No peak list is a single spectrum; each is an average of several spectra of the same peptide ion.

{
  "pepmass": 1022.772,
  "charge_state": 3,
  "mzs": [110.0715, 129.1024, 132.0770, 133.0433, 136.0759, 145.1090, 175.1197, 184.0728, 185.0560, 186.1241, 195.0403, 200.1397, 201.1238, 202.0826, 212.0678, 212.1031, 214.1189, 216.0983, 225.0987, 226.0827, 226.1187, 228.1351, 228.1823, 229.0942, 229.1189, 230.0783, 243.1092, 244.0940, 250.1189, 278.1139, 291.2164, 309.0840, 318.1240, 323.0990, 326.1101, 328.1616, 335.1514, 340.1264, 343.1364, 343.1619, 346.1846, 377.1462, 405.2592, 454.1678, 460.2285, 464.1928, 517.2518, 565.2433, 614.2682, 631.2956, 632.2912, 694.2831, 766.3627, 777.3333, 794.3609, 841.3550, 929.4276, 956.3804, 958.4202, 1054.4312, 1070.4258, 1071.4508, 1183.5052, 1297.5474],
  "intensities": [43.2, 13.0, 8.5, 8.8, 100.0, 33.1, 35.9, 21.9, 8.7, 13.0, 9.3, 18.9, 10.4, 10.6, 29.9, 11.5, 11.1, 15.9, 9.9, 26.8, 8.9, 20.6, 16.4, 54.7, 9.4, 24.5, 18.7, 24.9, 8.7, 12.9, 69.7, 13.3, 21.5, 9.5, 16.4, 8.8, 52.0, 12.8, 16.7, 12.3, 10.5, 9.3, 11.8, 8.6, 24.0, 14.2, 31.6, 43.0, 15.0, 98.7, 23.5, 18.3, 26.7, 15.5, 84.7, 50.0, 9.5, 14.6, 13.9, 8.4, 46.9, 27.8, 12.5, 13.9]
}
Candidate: (itraq4)-SNNGNYYNQNNNVENINDFETEC(cam)R (99%)
PTMs: an iTRAQ 4-plex tag on the N-terminus and carbamidomethylation on C23 | Formula: C122[13C]3H184N39[15N]O49S | Bond coverage: 16 of 23 | Order not fixed by the main ion series: S1-N2, Y7-N8, Q9-E14
Interpreted peaks: Imm-C(cam) = 133.0433, Imm-Y = 136.0759, cleaved tag = 145.1090, y1+ = 175.1197, internal-NV-CO = 186.1241, internal-NI-CO = 200.1397, internal-VE-CO = 201.1238, internal-ND-CO = 202.0826, internal-NV = 214.1189, internal-EN-CO = 216.0983, internal-EN-H2O = 226.0827, internal-NI = 228.1351, internal-NN = 229.0942, internal-VE = 229.1189, internal-ND = 230.0783, internal-NQ = 243.1092, internal-EN = 244.0940, internal-NY-CO = 250.1189, internal-NY = 278.1139, y2-NH3+ = 318.1240, internal-NNV = 328.1616, y2+ = 335.1514, internal-NNN = 343.1364, internal-NVE = 343.1619, b2+ = 346.1846, internal-NDF = 377.1462, b3+ = 460.2285, y3+ = 464.1928, b4+ = 517.2518, y4+ = 565.2433, b5-NH3+ = 614.2682, b5+ = 631.2956, b5+ isotope = 632.2912, y5+ = 694.2831, a6+ = 766.3627, b6-NH3+ = 777.3333, b6+ = 794.3609, y6+ = 841.3550, y7+ = 956.3804, b8-NH3+ = 1054.4312, y8+ = 1070.4258, b8+ = 1071.4508, y9+ = 1183.5052, y10+ = 1297.5474

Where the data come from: This one is from Plasmodium falciparum. The experiment used HCD for fragmentation.